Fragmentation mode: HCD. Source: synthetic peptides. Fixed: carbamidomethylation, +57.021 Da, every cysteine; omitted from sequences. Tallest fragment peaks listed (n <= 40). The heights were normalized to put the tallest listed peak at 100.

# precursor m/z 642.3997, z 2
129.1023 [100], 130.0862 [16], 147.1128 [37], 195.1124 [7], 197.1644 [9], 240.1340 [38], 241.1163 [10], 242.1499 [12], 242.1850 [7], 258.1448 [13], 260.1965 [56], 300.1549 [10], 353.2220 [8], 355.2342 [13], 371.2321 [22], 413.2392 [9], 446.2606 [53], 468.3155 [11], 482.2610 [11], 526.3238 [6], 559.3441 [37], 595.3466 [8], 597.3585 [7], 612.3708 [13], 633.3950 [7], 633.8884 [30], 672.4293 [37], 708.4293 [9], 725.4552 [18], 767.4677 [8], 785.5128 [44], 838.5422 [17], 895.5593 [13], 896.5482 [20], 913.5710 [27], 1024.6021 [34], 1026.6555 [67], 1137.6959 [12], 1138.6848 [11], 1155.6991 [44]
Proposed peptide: KELQLLIGELK
Confidence: confident, 99%
Mods: none | Monoisotopic mass: 1282.7860 Da | Mass error: -0.9 ppm | Intensity explained: 95% | Measured neutral mass: 1282.785 Da
Annotated peaks: y1-H2O at 129.1023; y1-NH3 at 130.0862; y1 at 147.1128; b2-H2O at 240.1340; b2-NH3 at 241.1163; int(LQ) at 242.1499; y2-H2O at 242.1850; b2 at 258.1448; y2 at 260.1965; int(IGE) at 300.1549; b3-H2O at 353.2220; int(LQL) at 355.2342; b3 at 371.2321; int(LIGE) at 413.2392; y4 at 446.2606; int(LQLL) at 468.3155; b4-NH3 at 482.2610; y5 at 559.3441; b5-NH3 at 595.3466; b5 at 612.3708; precursor-H2O(2+) at 633.3950; precursor-NH3(2+) at 633.8884; y6 at 672.4293; b6-NH3 at 708.4293; b6 at 725.4552; y7 at 785.5128; b7 at 838.5422; b8 at 895.5593; y8-NH3 at 896.5482; y8 at 913.5710; b9 at 1024.6021; y9 at 1026.6555; b10 at 1137.6959; y10 at 1155.6991